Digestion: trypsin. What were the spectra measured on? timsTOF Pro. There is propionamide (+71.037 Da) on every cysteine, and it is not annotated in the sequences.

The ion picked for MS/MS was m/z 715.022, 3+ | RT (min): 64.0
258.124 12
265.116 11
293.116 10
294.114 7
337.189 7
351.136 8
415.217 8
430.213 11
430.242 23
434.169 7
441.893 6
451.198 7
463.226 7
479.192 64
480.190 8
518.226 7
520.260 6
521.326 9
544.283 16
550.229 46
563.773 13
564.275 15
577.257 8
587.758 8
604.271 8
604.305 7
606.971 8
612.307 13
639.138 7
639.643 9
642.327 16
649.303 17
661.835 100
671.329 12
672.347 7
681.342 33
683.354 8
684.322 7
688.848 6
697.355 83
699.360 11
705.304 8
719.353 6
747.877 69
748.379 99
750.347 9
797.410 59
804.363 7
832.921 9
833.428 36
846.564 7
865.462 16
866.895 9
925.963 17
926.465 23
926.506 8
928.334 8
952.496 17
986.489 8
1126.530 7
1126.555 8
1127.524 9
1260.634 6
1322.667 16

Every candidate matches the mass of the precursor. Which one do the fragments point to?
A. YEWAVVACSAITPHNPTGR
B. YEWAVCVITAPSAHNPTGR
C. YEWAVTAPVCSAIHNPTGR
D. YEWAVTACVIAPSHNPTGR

C (YEWAVTAPVCSAIHNPTGR).

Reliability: high, 99%
Peak assignments: 661.835 y(12)++, 748.379 y(14)++ isotope, 697.355 y(13)++, 747.877 y(14)++, 479.192 b(3), 797.410 y(15)++, 550.229 b(4), 681.342 y(6), 926.465 y(17)++ isotope, 430.242 y(4), 925.963 y(17)++, 649.303 b(5), 952.496 y(9), 1322.667 y(12), 642.327 int PVCSAI, 544.283 y(5), 865.462 y(8), 564.275 y(10)++ isotope, 563.773 y(10)++, 258.124 int WA, 265.116 a(2), 293.116 b(2), 832.921 y(16)++, 1127.524 y(10) isotope, 750.347 b(6), 604.305 y(11)-H2O++, 451.198 a(3), 1126.530 y(10), 688.848 y(13)-NH3++